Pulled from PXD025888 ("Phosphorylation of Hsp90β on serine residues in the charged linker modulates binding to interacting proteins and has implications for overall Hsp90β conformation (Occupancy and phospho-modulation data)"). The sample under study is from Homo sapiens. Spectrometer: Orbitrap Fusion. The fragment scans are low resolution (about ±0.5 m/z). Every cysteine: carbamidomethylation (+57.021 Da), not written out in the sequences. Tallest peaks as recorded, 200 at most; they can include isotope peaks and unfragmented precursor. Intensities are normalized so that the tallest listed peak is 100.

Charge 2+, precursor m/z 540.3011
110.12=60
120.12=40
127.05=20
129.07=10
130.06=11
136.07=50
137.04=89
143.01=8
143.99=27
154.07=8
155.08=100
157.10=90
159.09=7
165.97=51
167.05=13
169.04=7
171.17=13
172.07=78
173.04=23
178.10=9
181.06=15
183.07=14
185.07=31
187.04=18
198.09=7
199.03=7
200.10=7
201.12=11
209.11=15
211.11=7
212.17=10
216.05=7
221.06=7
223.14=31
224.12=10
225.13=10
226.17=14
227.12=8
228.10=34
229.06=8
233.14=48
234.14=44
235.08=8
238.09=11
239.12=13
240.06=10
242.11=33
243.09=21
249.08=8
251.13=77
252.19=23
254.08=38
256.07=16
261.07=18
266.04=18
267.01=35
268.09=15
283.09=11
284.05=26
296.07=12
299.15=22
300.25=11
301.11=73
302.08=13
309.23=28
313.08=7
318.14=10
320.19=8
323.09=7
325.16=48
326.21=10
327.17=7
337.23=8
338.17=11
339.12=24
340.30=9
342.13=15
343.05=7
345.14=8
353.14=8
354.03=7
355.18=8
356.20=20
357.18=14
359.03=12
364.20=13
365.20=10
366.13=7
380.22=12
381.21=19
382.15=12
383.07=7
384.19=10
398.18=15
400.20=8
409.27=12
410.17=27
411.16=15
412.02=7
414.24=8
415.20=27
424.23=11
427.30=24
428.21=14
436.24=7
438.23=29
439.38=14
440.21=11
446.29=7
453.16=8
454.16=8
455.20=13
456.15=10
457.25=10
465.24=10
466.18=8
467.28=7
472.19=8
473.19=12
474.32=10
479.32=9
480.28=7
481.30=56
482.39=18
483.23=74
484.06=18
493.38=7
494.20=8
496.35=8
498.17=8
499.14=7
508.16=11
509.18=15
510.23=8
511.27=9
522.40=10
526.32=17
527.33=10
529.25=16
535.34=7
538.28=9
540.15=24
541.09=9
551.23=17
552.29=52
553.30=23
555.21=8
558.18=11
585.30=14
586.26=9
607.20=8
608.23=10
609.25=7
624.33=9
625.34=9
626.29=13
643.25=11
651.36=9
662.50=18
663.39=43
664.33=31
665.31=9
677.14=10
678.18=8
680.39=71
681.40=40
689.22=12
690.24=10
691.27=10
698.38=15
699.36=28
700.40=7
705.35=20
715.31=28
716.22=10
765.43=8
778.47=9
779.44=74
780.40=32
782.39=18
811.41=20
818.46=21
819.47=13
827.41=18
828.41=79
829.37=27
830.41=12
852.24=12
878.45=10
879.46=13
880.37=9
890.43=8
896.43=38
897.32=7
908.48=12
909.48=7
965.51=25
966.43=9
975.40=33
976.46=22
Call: NGEVQNLAVK(+8.01) - confident
Elemental formula: C39[13C]6H78N12[15N]2O16
Calculated mass: 1078.5862 Da
Mass error: +1.3 ppm
Bonds covered: 9 of 9
Precursor neutral mass: 1078.588 Da
Peak annotations: y1 155.08, y2 254.08, y3 325.16, y4 438.23, y5 552.29, y6 680.39, y7 779.44, y8 908.48, y9 965.51, y9^2+ 483.23, b2 172.07, b3 301.11, b4 400.20, y1-18 137.04, y5-17 535.34, y8-18 890.43, b3-18 283.09, b3-17 284.05, a2 143.99, y5 iso1 553.30, y6 iso1 681.40, y7 iso1 780.40, y8 iso1 909.48, y9 iso1 966.43